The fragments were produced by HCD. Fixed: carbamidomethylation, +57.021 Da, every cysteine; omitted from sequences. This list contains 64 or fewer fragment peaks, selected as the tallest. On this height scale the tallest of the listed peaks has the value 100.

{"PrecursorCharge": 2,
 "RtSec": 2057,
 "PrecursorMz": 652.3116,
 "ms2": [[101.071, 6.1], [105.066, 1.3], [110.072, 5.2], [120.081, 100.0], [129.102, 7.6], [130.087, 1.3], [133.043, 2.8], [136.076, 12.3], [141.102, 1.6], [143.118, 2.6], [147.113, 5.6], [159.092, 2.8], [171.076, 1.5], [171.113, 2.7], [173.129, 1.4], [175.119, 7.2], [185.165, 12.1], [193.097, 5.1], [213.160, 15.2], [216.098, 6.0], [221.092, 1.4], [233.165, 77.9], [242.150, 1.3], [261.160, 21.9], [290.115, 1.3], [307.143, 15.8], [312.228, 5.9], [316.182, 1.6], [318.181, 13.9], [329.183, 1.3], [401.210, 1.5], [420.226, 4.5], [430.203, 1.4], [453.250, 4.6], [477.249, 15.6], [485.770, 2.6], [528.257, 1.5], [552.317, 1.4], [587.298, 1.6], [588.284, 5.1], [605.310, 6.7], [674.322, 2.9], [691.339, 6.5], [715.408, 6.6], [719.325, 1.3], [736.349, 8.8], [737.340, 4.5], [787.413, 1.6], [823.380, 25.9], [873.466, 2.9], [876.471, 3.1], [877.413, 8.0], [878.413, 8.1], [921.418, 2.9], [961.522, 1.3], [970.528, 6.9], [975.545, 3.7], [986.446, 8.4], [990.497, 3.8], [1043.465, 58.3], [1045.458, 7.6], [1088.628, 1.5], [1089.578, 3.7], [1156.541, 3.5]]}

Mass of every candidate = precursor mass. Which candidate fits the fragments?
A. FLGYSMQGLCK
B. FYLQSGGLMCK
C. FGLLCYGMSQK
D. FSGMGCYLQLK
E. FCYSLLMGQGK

Option A, FLGYSMQGLCK. In terms of matched b and y ions, the counts are 12 for A, 3 for B, 4 for C, 2 for D and 2 for E.

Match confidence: 99%
Explained peaks:
120.081: imm F
233.165: a2
1043.465: y9
823.380: y7
261.160: b2
307.143: y2
477.249: y4
318.181: b3
136.076: imm Y
736.349: y6
986.446: y8
129.102: y1-18
605.310: y5
101.071: imm Q
147.113: y1
193.097: int. GY-28
588.284: y5-17
420.226: y3
1156.541: y10
133.043: imm C(cam)
171.113: int. LG
143.118: int. LG-28
221.092: int. GY
130.087: y1-17
719.325: y6-17
290.115: y2-17